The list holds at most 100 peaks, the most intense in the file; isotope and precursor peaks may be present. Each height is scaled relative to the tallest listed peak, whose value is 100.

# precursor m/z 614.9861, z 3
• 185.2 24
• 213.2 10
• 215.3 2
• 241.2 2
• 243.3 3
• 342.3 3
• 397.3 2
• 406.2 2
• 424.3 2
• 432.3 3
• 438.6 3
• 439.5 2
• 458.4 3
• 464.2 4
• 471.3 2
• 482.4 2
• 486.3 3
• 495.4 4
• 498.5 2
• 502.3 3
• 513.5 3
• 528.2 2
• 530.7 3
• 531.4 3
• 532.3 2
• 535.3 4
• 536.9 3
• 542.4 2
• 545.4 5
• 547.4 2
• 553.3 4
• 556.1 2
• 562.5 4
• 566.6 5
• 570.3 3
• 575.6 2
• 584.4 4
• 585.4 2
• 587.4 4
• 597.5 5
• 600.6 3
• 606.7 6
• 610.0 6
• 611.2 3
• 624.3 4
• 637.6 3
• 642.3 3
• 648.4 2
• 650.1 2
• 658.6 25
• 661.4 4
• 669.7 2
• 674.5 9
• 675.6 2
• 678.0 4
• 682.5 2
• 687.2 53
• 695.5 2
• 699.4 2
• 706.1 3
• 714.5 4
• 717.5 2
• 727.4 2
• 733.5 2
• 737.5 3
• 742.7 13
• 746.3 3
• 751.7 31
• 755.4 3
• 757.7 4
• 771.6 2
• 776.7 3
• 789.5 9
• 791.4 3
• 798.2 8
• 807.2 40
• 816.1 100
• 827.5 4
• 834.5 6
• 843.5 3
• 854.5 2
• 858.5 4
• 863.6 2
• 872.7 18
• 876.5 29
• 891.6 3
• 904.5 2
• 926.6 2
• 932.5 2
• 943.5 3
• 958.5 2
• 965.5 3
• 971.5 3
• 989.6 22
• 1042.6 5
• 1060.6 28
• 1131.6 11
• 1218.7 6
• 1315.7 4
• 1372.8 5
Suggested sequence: VIEEGPSAALSDELREK
Confidence: 0.99
Modifications: none | Elemental formula: C78H131N21O30 | Share of listed intensity explained: 67% | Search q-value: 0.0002 | Precursor neutral mass: 1841.936 Da | Residues the ladder does not order: R15-K17
Interpreted peaks: 185.2 a2; 213.2 b2; 342.3 b3; 432.3 y3; 471.3 b4; 545.4 y4; 610.0 y11 2+; 658.6 y12 2+; 674.5 y5; 675.6 y5 isotope; 687.2 y13 2+; 742.7 y14-H2O 2+; 751.7 y14 2+; 789.5 y6; 807.2 y15-H2O 2+; 816.1 y15 2+; 854.5 b9; 858.5 y7-H2O; 872.7 y16 2+; 876.5 y7; 989.6 y8; 1060.6 y9; 1131.6 y10; 1218.7 y11; 1315.7 y12; 1372.8 y13

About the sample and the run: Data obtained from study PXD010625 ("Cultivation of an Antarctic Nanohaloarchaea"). The study cultivates the Antarctic nanohaloarchaeon Candidatus Nanohaloarchaeum antarcticus and shows it depends on the haloarchaeal host Halorubrum lacusprofundi. Proteomics of an enrichment co-culture rich in the nanohaloarchaeon assessed its metabolic pathways and the very large SPEARE protein. Protein from one culture was separated by gel electrophoresis into molecular-weight slices, and each slice was analysed. Sample details: run type: fraction series; organism: Candidatus Nanohaloarchaeum antarcticus with Halorubrum lacusprofundi (enrichment co-culture); material: cells (whole cell protein extract); extract: SDS-PAGE gel slice, in-gel trypsin digest; fraction: gel slice 95-175 kDa. Digestion was done with trypsin. MS instrument: Orbitrap Fusion Lumos. Expect fragment mass errors of up to 0.5 m/z.